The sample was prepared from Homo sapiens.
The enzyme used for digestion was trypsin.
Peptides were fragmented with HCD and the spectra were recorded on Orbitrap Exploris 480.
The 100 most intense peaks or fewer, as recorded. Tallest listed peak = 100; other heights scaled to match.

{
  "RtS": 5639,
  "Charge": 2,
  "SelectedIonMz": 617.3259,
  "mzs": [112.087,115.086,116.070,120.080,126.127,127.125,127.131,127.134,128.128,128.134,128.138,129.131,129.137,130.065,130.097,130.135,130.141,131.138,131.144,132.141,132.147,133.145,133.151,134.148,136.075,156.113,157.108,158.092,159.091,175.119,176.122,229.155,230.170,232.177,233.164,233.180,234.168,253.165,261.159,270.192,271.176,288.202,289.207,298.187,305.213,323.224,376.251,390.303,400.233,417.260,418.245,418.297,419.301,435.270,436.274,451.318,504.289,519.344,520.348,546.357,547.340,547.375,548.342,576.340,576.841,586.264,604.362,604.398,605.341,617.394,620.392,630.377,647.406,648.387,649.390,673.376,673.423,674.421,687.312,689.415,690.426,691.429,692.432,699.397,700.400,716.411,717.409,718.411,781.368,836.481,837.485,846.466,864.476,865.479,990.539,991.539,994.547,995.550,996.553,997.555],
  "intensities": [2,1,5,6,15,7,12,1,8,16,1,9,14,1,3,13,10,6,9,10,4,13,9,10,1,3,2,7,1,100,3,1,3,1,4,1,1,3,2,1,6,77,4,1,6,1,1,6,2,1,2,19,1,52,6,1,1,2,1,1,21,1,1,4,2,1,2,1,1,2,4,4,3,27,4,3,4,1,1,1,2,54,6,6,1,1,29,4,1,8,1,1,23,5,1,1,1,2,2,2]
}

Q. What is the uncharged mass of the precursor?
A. Mass (neutral) 1232.637 Da, computed as (m/z − 1.00728) × 2.

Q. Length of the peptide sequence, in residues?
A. Residue count: 7.

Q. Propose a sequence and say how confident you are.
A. (+304.21)-LETC(+47.98)FLR
Certainty: very likely

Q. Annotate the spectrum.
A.
m/z 175.119: y1
m/z 288.202: y2
m/z 435.270: y3
m/z 648.387: b3
m/z 547.340: b2
m/z 418.297: b1
m/z 128.134: reporter
m/z 126.127: reporter
m/z 129.137: reporter
m/z 133.145: reporter
m/z 130.135: reporter
m/z 127.131: reporter
m/z 132.141: reporter
m/z 130.141: reporter
m/z 134.148: reporter
m/z 131.144: reporter
m/z 129.131: reporter
m/z 133.151: reporter
m/z 128.128: reporter
m/z 158.092: y1-17
m/z 127.125: reporter
m/z 131.138: reporter
m/z 390.303: a1
m/z 271.176: y2-17
m/z 436.274: y3 iso1
m/z 305.213: tag ion
m/z 120.080: imm(F)
m/z 289.207: y2 iso1
m/z 620.392: a3
m/z 132.147: reporter
m/z 630.377: b3-18
m/z 233.164: internal-FL-28
m/z 649.390: b3 iso1
m/z 176.122: y1 iso1
m/z 112.087: imm(R-17)
m/z 519.344: a2
m/z 418.245: y3-17
m/z 157.108: y1-18
m/z 261.159: internal-FL
m/z 548.342: b2 iso1
m/z 270.192: y2-18
m/z 419.301: b1 iso1
m/z 586.264: y4
m/z 417.260: y3-18
m/z 128.138: reporter
m/z 127.134: reporter
m/z 520.348: a2 iso1
m/z 234.168: internal-FL-28 iso1
m/z 687.312: y5
m/z 781.368: b4-18